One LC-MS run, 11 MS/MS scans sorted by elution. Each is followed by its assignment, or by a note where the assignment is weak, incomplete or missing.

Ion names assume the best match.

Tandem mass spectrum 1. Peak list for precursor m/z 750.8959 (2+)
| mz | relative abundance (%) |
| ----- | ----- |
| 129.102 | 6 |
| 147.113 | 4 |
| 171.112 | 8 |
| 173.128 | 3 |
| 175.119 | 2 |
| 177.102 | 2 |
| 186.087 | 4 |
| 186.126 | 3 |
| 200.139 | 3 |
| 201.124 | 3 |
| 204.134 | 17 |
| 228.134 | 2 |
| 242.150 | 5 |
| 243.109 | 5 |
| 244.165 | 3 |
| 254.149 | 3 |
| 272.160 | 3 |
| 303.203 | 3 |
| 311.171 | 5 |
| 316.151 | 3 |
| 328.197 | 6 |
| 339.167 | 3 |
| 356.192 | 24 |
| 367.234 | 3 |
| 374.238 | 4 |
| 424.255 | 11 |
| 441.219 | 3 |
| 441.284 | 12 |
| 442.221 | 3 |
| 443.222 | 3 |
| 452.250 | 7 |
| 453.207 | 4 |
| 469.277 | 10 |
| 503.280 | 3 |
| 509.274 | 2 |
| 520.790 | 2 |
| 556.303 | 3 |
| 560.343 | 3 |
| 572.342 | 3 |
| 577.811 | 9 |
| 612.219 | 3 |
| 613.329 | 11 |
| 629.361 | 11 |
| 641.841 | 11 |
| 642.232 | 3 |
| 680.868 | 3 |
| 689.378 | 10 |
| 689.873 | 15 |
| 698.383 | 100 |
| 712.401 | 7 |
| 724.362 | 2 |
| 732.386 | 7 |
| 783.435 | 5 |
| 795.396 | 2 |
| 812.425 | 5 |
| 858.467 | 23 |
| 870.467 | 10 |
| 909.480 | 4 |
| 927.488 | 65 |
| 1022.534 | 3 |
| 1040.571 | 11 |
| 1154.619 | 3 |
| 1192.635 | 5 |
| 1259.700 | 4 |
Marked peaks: -
Suggested sequence: no peptide assigned

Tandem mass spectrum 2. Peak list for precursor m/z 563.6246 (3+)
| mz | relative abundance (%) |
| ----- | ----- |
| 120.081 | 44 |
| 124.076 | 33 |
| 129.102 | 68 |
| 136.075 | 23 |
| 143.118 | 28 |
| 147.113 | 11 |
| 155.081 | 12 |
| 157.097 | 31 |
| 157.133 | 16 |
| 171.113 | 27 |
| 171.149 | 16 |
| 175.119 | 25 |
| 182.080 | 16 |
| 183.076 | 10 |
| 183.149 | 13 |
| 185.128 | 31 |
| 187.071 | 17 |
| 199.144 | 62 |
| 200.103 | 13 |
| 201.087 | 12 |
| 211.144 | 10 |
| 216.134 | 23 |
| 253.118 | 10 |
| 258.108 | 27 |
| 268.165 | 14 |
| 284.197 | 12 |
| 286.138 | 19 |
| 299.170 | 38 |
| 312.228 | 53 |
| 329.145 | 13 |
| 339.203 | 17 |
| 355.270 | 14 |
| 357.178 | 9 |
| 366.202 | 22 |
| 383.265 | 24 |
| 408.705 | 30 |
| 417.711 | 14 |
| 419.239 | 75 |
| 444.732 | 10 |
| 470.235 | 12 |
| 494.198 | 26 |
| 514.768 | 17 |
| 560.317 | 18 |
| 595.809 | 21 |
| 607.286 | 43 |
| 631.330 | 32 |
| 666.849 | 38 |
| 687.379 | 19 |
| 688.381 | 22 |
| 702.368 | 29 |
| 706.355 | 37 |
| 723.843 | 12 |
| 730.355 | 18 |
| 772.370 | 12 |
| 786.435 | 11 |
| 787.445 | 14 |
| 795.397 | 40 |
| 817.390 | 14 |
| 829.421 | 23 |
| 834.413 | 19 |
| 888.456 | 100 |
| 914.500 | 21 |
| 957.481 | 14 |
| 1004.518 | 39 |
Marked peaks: F immonium 120.081; a2 129.102; b2 157.097; y1 175.119; internal GQ[Deamidated]A 258.108; b3 286.138; internal GQ[Deamidated]AA 329.145; b4 357.178; y3 419.239; y8++ 444.732; y11++ 595.809; y12++ 631.330; y13++ 666.849; y14++ 702.368; y16++ 795.397; y8 888.456
Suggested sequence: VGQ[Deamidated]AAASSKPGSIDPFR (prob. 99%)
Bonds covered: 9 of 16

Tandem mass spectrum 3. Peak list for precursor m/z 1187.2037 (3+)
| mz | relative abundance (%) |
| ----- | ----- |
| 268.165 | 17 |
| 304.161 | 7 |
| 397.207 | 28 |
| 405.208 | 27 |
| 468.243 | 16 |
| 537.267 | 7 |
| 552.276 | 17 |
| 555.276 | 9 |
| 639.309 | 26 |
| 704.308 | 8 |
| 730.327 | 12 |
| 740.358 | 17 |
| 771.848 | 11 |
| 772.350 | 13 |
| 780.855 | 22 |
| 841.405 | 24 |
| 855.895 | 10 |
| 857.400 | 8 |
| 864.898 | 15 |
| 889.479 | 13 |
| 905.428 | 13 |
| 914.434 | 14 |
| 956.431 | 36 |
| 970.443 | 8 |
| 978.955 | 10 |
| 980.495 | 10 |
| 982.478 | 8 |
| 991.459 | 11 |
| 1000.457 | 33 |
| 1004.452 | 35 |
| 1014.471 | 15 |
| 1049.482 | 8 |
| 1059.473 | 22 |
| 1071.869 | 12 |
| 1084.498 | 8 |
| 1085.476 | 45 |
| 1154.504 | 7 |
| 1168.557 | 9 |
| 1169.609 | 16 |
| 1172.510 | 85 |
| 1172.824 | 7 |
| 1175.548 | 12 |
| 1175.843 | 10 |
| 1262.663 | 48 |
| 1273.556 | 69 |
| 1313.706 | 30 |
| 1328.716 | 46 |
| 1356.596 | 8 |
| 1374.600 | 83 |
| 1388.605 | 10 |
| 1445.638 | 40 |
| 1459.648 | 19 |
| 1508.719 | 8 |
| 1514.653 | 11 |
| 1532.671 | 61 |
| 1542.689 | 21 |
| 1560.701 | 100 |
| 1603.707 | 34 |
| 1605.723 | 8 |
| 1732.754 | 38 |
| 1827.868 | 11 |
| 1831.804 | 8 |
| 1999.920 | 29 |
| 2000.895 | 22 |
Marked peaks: internal PAV 268.165; y2 304.161; internal PAVE 397.207; y3 405.208; internal PAVEA 468.243; y4 552.276; internal PAVEAS 555.276; y5 639.309; b7 704.308; b14++ 730.327; y6 740.358; b15-H2O++ 771.848; b15-H2O++ M+1 772.350; b15++ 780.855; y7 841.405; b17-H2O++ 855.895; b17++ 864.898; b18-H2O++ 905.428; b18++ 914.434; y8 956.431; b19-NH3++ 970.443; b19++ 978.955; y19-H2O++ 991.459; y19++ 1000.457; b9 1004.452; b20++ 1014.471; b21-NH3++ 1049.482; y9 1085.476; y10-H2O 1154.504; y10 1172.510; y11 1273.556; y12-H2O 1356.596; y12 1374.600; b13 1388.605; y13 1445.638; b14 1459.648; y14-H2O 1514.653; y14 1532.671; b15 1560.701; y15 1603.707; y16 1732.754; b18 1827.868; y17 1831.804; y19 1999.920
Suggested sequence: SDATTEVK[Carbamidomethyl]DPATDATPAVEASATTSEDTTSFTER (prob. 45%); else SDATTEVKD[Carbamidomethyl]PATDATPAVEASATTSEDTTSFTER (prob. 20%); else SD[Carbamidomethyl]ATTEVKDPATDATPAVEASATTSEDTTSFTER (prob. 5%); else something unlisted (prob. 30%)

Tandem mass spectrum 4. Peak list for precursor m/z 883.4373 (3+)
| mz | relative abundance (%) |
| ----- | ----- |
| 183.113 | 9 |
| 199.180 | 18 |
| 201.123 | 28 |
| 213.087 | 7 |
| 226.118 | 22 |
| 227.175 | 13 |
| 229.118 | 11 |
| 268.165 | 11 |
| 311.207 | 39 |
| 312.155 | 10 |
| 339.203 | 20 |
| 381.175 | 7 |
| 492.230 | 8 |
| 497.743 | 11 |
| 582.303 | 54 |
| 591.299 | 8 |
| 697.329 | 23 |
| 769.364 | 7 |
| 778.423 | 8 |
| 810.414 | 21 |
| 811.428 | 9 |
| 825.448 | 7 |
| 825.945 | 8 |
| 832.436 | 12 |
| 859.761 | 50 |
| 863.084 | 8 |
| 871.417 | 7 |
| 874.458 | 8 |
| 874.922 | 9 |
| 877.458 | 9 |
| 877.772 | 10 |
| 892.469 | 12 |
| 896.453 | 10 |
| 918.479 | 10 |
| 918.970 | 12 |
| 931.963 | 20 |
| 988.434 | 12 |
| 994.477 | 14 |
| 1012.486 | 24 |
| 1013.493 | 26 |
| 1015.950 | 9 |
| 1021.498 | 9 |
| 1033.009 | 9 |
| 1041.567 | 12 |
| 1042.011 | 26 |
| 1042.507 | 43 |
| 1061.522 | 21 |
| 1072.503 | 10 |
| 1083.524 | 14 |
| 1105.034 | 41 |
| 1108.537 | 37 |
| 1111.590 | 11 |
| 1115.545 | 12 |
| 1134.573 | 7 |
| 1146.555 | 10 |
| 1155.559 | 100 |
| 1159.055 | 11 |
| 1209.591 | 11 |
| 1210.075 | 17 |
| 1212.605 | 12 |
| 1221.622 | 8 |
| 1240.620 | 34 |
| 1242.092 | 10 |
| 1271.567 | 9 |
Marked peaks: b3 226.118; internal PGI 268.165; a4 311.207; b4 339.203; b16++ 769.364; y7 778.423; y15++ 825.448; y15++ M+1 825.945; y25+++ 859.761; precursor-NH3+++ 877.772; y17++ 918.479; y19++ 1033.009; y20++ 1061.522; y21++ 1105.034; y10 1111.590; y22-H2O++ 1146.555; y22++ 1155.559; y24++ 1240.620
Suggested sequence: APGITSGNDS[Formyl]APLRGDAYVTFGLGQR (prob. 40%); else something unlisted (prob. 60%)

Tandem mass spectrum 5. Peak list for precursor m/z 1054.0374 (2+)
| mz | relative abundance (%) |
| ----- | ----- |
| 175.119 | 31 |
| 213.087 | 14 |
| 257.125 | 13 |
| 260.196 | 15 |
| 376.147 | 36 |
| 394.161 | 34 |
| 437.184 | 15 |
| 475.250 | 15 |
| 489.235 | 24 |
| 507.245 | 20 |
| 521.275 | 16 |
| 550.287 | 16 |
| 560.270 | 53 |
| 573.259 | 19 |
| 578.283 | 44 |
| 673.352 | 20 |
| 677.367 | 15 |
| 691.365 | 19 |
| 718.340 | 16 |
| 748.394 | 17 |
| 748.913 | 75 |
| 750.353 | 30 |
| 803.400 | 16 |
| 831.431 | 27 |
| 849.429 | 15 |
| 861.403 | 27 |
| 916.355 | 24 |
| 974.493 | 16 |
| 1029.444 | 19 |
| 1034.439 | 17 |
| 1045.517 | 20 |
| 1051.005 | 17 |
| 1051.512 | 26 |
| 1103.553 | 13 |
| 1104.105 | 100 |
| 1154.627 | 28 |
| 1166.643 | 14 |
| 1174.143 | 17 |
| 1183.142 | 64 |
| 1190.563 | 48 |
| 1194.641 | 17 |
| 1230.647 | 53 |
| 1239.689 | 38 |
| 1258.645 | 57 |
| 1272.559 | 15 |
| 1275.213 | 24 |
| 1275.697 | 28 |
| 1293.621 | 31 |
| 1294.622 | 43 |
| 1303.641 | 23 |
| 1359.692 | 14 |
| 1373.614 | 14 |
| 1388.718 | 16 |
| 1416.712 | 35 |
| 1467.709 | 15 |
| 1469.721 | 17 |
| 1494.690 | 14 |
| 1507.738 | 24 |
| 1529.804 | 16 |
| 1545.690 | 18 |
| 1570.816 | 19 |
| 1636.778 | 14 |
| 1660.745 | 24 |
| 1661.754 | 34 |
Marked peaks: b2-H2O 213.087; b3-H2O 376.147; b3 394.161; b4-H2O 489.235; b4 507.245; y4 521.275; a5 550.287; b5-H2O 560.270; b5 578.283; b6-H2O 673.352; y6 677.367; b6 691.365; b7 748.394; b8-H2O 831.431; b8 849.429; precursor-NH3++ 1045.517; y13-CH4SO 1194.641; y13 1258.645; b14 1359.692; y15 1416.712; b16-H2O 1469.721; y16 1529.804
Suggested sequence: ETYLALGTPGAS[Formyl]VAAGVNLM[Oxidation]K (prob. 35%); else something unlisted (prob. 65%)

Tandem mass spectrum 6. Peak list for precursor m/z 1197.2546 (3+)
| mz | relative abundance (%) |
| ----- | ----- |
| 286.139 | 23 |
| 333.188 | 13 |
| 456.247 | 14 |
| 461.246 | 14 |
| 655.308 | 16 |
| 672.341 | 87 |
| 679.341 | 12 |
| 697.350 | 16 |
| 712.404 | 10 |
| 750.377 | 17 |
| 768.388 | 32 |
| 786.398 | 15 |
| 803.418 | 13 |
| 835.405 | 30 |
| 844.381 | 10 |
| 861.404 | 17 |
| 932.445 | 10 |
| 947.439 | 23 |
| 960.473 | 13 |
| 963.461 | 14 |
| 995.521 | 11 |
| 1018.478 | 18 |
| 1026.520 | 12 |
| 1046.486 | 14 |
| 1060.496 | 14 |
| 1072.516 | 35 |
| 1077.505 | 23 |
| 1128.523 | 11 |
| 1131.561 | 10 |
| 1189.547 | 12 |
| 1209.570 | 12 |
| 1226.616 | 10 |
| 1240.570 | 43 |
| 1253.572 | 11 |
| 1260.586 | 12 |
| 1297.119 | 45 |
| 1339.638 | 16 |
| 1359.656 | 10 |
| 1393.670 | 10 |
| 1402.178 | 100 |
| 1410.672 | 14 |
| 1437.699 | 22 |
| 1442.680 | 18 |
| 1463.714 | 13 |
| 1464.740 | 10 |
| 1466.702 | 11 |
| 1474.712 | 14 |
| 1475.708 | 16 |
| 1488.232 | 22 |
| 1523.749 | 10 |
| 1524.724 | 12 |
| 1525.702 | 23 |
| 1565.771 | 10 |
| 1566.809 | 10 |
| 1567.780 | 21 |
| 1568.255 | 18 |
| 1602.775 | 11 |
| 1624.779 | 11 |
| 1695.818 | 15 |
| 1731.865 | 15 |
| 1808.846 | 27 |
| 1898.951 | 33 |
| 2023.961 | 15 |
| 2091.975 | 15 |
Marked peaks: b3 286.139; b5 456.247; b8-H2O 697.350; internal PLPIQY 712.404; b9-H2O 768.388; b9 786.398; y6 803.418; y18++ 1046.486; y9 1072.516; y10 1209.570; y22++ 1297.119; b27++ 1393.670; y24++ 1402.178; y25++ 1437.699; y12 1466.702; y26++ 1488.232; y27++ 1523.749; y13 1565.771; y29++ 1602.775; y15 1808.846; y18 2091.975
Suggested sequence: GDLVASATAPLPIQYPADGWVEQHPGDIWNSQR as its M+1 isotope (prob. 90%)
Bonds covered: 15 of 32

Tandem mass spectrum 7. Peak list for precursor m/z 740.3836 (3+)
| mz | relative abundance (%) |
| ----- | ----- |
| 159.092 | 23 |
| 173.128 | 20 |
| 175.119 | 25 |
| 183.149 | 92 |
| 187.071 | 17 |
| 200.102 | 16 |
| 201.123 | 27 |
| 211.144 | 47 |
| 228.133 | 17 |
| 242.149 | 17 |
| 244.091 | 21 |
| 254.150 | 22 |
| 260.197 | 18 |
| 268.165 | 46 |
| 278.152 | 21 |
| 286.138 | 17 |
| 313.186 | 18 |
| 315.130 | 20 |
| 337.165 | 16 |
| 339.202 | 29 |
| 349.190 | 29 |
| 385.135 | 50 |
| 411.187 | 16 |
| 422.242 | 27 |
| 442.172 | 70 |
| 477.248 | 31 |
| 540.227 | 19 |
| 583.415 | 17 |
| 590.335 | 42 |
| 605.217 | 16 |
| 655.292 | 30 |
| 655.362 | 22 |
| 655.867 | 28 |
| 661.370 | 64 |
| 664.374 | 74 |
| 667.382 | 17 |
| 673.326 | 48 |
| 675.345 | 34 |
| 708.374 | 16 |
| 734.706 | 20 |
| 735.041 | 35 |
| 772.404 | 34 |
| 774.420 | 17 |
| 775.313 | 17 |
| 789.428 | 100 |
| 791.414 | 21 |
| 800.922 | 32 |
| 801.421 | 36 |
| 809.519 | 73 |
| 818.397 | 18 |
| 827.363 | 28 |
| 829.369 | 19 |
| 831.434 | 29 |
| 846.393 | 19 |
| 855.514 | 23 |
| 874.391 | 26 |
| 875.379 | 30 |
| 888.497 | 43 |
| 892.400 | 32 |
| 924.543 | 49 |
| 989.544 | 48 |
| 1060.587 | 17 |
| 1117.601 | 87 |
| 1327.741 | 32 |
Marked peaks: internal IGA 242.149; internal GVP 254.150; internal PIG 268.165; y2 278.152; internal S[Formyl]LG 286.138; internal QAI 313.186; internal PIGA 339.202; y3 349.190; y4 477.248; y5 590.335; b5-H2O 605.217; y13-H2O++ 655.362; y13-H2O++ M+1 655.867; y6 661.370; y13++ 664.374; precursor-NH3+++ 734.706; precursor-NH3+++ M+1 735.041; y7-NH3 772.404; y7 789.428; b8-H2O 874.391; b8-NH3 875.379; y8 888.497; b8 892.400; y9 989.544; y10 1060.587; y11 1117.601; y13 1327.741
Suggested sequence: ETYNS[Formyl]LGVPIGATVQAIQAMK (prob. 55%); else ET[Formyl]YNSLGVPIGATVQAIQAMK (prob. 35%)

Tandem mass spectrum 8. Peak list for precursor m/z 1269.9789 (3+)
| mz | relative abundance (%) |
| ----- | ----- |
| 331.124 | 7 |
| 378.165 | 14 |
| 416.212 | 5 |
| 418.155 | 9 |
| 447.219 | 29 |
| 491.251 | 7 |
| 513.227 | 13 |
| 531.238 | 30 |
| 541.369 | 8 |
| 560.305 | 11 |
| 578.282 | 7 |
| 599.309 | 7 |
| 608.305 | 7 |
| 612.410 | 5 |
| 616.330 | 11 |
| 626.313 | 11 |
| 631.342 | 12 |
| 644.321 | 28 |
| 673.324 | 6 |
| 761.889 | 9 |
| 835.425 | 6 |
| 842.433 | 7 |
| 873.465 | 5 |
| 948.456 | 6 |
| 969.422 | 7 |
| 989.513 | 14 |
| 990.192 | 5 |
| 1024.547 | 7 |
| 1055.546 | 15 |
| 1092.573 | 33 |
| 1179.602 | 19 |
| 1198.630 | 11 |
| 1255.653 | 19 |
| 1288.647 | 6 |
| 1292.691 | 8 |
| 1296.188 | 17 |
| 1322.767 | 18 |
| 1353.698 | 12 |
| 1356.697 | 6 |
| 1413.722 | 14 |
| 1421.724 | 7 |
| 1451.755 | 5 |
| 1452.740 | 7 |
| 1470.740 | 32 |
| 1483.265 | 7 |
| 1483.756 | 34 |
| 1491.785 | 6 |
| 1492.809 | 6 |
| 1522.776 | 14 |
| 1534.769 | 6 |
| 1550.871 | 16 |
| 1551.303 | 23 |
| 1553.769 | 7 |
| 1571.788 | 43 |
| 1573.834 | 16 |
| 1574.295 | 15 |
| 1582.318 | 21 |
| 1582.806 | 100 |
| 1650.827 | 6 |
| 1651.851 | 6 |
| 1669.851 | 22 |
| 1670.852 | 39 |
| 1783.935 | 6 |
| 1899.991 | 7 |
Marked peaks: internal SQD 331.124; b4 416.212; internal SSQD 418.155; b5-H2O 513.227; b5 531.238; a6 616.330; b6-H2O 626.313; b6 644.321; y13++ 761.889; b8 842.433; y15-H2O++ 873.465; y8 948.456; y17++ 989.513; y11 1288.647; y23++ 1296.188; y24++ 1353.698; b26-H2O++ 1421.724; y26-CH4SO++ 1451.755; y26++ 1483.756; y13 1522.776; y28-NH3++ 1574.295; y28++ 1582.806; y14 1650.827
Suggested sequence: LSSQDIPTPYN[Deamidated]GSLENLTIIQPHQIVEAAQQM[Oxidation]VR (prob. 85%); else something unlisted (prob. 15%)
Bonds covered: 11 of 33

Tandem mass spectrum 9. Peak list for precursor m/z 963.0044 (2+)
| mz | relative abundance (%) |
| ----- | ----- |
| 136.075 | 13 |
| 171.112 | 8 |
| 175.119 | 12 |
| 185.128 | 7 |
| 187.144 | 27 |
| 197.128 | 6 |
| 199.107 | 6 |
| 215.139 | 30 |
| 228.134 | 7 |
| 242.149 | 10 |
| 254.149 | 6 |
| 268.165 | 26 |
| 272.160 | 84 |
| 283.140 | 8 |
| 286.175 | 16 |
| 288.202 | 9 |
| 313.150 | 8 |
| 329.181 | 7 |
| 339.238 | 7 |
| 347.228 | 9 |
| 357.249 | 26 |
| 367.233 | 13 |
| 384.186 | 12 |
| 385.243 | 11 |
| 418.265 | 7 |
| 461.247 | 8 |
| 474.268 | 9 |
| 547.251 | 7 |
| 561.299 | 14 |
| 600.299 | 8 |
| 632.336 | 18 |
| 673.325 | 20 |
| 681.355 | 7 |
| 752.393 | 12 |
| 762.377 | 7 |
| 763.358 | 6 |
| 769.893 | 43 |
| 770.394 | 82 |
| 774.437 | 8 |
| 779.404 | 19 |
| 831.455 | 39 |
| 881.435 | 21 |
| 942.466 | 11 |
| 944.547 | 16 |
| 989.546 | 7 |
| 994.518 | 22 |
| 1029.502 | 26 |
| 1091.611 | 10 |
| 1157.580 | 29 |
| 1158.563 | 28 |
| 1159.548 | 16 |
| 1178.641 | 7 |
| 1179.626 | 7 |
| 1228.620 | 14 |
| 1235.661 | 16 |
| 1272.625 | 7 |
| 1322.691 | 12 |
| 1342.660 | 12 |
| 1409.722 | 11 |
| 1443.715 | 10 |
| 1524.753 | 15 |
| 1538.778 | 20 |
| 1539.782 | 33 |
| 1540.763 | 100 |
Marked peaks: Y immonium 136.075; y1 175.119; a2 187.144; b2-H2O 197.128; b2 215.139; b3-H2O 254.149; internal GLP 268.165; b3 272.160; internal PTN 313.150; a4 357.249; b4-H2O 367.233; internal PTNA 384.186; b4 385.243; internal PTNAY 547.251; y5 681.355; y6 752.393; y13-NH3++ 762.377; y7 881.435; y8 994.518; y9 1157.580; y10 1228.620; y11 1342.660; y12 1443.715; y13 1540.763
Suggested sequence: TLGLPTNAYIEALT[Formyl]YTR (prob. 45%); else TLGLPTNAYIEALTYT[Formyl]R (prob. 45%)

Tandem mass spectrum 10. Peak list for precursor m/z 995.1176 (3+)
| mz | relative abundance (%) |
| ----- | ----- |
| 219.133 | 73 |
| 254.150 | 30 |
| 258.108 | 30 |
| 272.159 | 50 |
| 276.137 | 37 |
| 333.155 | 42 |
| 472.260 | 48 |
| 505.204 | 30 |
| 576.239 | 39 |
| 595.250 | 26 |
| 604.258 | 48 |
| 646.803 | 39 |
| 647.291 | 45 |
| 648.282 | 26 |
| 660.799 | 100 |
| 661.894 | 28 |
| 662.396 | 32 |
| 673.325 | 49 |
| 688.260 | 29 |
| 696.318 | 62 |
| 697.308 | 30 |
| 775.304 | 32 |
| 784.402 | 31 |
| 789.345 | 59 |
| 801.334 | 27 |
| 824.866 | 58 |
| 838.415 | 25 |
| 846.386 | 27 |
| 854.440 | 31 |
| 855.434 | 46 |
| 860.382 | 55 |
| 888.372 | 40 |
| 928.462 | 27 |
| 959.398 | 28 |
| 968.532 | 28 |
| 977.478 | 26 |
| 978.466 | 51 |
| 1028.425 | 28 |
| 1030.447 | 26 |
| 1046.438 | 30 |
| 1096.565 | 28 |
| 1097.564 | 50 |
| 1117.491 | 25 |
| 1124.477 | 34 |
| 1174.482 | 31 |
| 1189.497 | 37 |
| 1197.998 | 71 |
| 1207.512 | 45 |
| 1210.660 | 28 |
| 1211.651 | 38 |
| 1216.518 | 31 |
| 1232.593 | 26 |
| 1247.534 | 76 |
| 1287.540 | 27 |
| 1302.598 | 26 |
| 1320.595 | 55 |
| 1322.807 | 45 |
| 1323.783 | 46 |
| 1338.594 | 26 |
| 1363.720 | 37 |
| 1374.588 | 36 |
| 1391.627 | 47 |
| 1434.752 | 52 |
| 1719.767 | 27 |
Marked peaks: y2 219.133; internal AGE 258.108; y3-H2O 272.159; b2 276.137; b4 472.260; b11-H2O++ 595.250; b11++ 604.258; b12++ 660.799; b13++ 696.318; b15++ 789.345; b16++ 824.866; b17++ 860.382; b11-H2O 1189.497; b22++ 1197.998; b11 1207.512; b23++ 1247.534; b12 1320.595; b25-H2O++ 1338.594; b13-NH3 1374.588; b13 1391.627; b17 1719.767
Suggested sequence: KM[Oxidation]PVTTGDC[Carbamidomethyl]SNIAGEAASYFDM[Dioxidation]VISAIS (prob. 35%); else something unlisted (prob. 65%)

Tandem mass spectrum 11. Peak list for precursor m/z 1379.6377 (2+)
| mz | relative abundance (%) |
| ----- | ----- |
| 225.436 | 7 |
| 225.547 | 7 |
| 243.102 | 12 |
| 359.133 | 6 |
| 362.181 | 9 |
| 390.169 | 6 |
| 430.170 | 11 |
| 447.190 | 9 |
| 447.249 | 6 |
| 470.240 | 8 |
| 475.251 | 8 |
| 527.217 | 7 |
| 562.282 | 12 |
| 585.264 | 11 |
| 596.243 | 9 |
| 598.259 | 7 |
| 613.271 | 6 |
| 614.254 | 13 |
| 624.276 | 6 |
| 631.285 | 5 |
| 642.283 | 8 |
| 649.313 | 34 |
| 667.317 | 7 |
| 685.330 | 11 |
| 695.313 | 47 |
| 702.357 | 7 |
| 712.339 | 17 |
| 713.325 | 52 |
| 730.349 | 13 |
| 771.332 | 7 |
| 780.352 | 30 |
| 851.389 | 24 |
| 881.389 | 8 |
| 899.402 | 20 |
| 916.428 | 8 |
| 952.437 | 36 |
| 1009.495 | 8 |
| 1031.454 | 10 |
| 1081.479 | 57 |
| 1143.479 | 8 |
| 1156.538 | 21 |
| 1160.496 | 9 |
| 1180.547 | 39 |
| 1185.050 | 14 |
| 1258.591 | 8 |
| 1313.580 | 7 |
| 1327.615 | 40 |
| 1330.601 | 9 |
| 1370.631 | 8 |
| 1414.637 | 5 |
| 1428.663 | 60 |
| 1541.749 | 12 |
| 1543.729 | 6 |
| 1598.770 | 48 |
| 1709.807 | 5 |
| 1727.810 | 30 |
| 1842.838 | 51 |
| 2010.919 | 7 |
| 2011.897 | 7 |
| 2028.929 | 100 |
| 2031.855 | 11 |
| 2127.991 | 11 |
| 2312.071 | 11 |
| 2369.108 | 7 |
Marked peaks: b5-NH3 430.170; internal PSVW 470.240; y5 475.251; y6 562.282; internal PSVWD 585.264; b7-H2O 613.271; b7-NH3 614.254; b7 631.285; y7 649.313; a8 702.357; b8-H2O 712.339; b8-NH3 713.325; b8 730.349; y8 780.352; y9 851.389; b9-NH3 899.402; b9 916.428; y10 952.437; b10 1031.454; y11 1081.479; b11-NH3 1143.479; y22++ 1156.538; b11 1160.496; y12 1180.547; y23++ 1185.050; y24++ 1258.591; b13-NH3 1313.580; y13 1327.615; b13 1330.601; precursor-H2O++ 1370.631; y14 1428.663; y15 1541.749; y16 1598.770; y17-H2O 1709.807; y17 1727.810; y18 1842.838; y19-H2O 2010.919; y19-NH3 2011.897; y19 2028.929; y20 2127.991; y22 2312.071; y23 2369.108
Suggested sequence: AGNFGPSVWDEGLTFVETAMSSGGS[Formyl]VK (prob. 65%); else AGNFGPSVWDEGLTFVETAMSS[Formyl]GGSVK (prob. 20%); else something unlisted (prob. 15%)

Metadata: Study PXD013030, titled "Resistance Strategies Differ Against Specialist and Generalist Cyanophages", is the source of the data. The protease here was trypsin. Fragment spectra were generated by HCD and measured on Q Exactive.